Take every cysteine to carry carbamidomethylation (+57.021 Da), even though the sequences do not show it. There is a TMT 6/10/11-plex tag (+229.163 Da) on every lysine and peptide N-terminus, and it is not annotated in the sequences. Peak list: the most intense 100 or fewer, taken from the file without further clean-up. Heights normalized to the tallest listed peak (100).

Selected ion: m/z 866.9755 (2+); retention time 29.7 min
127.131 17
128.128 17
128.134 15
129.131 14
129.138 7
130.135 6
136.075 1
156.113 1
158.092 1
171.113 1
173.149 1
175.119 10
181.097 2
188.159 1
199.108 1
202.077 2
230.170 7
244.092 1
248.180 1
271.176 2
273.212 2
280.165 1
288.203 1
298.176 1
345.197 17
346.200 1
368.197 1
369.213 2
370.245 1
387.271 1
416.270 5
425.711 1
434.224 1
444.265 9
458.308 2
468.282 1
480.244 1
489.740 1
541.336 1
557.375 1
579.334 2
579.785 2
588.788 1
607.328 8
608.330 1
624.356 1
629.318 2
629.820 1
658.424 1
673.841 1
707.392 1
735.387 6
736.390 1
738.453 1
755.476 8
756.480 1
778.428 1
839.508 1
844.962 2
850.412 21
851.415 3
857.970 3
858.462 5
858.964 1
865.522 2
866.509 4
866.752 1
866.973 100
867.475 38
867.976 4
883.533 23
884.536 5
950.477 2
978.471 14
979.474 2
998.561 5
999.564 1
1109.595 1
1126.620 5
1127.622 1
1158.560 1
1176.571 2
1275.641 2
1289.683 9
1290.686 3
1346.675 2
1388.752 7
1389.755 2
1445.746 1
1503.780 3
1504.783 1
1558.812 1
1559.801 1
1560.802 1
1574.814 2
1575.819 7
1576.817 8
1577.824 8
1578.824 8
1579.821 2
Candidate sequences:
#1 DVYQDQPTVAVLR	0.99
PTMs: only the fixed ones
Share of listed intensity explained: 86%
Cleavages seen: 12 of 12
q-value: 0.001
Order not fixed by the main ion series: none
Interpreted peaks: 127.131 is tag reporter, 128.128 is tag reporter, 128.134 is tag reporter, 129.131 is tag reporter, 129.138 is tag reporter, 130.135 is tag reporter, 136.075 is Imm-Y, 158.092 is y1-17, 171.113 is internal VA, 175.119 is y1, 181.097 is internal PT-18, 199.108 is internal PT, 230.170 is tag ion, 244.092 is internal QD, 271.176 is y2-17, 280.165 is internal PTV-18, 288.203 is y2, 298.176 is internal PTV, 345.197 is b1, 346.200 is b1 13C, 369.213 is internal PTVA, 370.245 is y3-17, 387.271 is y3, 416.270 is a2, 444.265 is b2, 458.308 is y4, 468.282 is internal PTVAV, 557.375 is y5, 579.334 is a3, 607.328 is b3, 608.330 is b3 13C, 658.424 is y6, 707.392 is a4, 735.387 is b4, 736.390 is b4 13C, 738.453 is y7-17, 755.476 is y7, 756.480 is y7 13C, 850.412 is b5, 851.415 is b5 13C, 857.970 is precursor-18^2, 858.462 is precursor-17^2, 858.964 is precursor-17^2 13C, 866.973 is precursor^2, 867.475 is precursor^2 13C, 867.976 is precursor^2 13C2, 883.533 is y8, 884.536 is y8 13C, 950.477 is a6, 978.471 is b6, 979.474 is b6 13C, 998.561 is y9, 999.564 is y9 13C, 1109.595 is y10-17, 1126.620 is y10, 1127.622 is y10 13C, 1158.560 is b8-18, 1176.571 is b8, 1275.641 is b9, 1289.683 is y11, 1290.686 is y11 13C, 1346.675 is b10, 1388.752 is y12, 1389.755 is y12 13C, 1445.746 is b11

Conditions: Sample organism: Chryseobacterium sp. P567. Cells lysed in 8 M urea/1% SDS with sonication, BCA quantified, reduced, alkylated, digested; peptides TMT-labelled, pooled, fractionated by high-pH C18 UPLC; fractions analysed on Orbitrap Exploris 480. The sample: strain: WX1; material: cells; time: 24 h; medium: doxycycline degradation medium. Peptides were produced with trypsin as the protease. Spectra were recorded on Orbitrap Exploris 480 using HCD fragmentation.